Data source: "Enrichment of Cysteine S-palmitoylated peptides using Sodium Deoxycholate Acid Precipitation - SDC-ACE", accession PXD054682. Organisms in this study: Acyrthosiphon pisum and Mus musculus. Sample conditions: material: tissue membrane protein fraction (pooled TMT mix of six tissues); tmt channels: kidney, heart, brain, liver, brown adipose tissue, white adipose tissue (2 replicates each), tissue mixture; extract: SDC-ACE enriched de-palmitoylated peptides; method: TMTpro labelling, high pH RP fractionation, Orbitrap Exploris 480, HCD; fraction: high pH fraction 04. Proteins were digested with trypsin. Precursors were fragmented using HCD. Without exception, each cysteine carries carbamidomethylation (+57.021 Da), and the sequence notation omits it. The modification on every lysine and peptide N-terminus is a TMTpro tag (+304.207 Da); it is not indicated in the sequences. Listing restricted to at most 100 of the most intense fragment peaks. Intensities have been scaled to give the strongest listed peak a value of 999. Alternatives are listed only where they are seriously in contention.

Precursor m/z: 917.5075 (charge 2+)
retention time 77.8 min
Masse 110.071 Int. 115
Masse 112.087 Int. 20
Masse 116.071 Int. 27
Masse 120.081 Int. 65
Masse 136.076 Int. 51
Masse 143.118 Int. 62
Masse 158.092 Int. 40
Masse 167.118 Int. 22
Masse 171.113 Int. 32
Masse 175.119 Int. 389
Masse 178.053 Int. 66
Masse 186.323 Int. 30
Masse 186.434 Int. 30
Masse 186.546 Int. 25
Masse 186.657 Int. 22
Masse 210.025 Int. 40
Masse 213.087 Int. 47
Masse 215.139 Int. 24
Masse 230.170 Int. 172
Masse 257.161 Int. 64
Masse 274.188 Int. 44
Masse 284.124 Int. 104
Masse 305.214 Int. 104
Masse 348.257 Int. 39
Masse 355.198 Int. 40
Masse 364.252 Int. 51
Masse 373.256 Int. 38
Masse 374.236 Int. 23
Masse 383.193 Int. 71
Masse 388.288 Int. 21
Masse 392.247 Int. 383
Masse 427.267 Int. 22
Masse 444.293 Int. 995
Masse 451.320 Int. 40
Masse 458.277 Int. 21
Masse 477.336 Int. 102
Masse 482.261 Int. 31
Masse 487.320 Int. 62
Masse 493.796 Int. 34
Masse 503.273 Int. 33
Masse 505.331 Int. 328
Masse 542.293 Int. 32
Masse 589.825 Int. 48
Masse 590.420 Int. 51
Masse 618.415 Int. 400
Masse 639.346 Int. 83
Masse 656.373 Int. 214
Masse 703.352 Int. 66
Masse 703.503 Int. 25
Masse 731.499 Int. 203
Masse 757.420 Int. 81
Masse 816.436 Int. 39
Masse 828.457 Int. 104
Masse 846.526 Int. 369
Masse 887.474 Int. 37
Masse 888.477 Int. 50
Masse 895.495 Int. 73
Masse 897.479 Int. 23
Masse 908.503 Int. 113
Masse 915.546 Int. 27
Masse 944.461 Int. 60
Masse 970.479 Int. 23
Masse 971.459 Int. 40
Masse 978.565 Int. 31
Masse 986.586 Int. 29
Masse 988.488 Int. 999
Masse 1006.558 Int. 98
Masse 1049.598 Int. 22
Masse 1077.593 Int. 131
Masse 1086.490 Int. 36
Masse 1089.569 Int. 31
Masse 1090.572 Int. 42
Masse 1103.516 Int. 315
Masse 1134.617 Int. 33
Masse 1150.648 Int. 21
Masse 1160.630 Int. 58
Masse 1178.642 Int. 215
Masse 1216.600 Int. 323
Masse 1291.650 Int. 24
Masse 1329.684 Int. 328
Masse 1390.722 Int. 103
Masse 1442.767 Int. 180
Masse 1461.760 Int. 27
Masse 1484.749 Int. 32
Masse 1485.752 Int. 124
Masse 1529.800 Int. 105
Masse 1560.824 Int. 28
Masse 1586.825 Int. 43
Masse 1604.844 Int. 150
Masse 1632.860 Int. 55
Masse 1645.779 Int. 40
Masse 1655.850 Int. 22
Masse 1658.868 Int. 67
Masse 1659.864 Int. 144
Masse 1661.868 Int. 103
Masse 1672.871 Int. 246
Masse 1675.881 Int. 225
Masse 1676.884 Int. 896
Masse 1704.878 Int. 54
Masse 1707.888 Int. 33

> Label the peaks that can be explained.
y1: 175.119
y2: 274.188
y3: 373.256
y4: 444.293
y6: 656.373
y7: 757.420
y8: 828.457
y9: 988.488
y10: 1103.516
y11: 1216.600
y12: 1329.684
y13: 1442.767
b1: 392.247
b2: 505.331
b3: 618.415
b4: 731.499
b5: 846.526
b6: 1006.558
b7: 1077.593
b8: 1178.642
b10: 1390.722
b11: 1461.760
b12: 1560.824
y1-NH3: 158.092
y2-NH3: 257.161
y4-NH3: 427.267
y5-NH3: 542.293
y6-NH3: 639.346
y9-H2O: 970.479
y9-NH3: 971.459
y10-NH3: 1086.490
b2-H2O: 487.320
b8-H2O: 1160.630
a1: 364.252
a2: 477.336
a3: 590.420
a4: 703.503
a6: 978.565
a7: 1049.598
a8: 1150.648
precursor-H2O(2+): 908.503
int(AV-CO): 143.118
int(AV): 171.113
int(PD): 213.087
int(PDA): 284.124
int(PDAV): 383.193
int(PDAVV): 482.261
imm(R-NH3): 112.087
whole tag: 305.214

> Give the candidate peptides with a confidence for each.
SILLDCATPDAVVR
Confidence in the match: almost certain

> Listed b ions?
b1, b2, b3, b4, b5, b6, b7, b8, b10, b11 and b12.

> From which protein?
E3 ubiquitin-protein ligase RNF213 (Rnf213, E9Q555, Mus musculus), residues 3215 to 3228.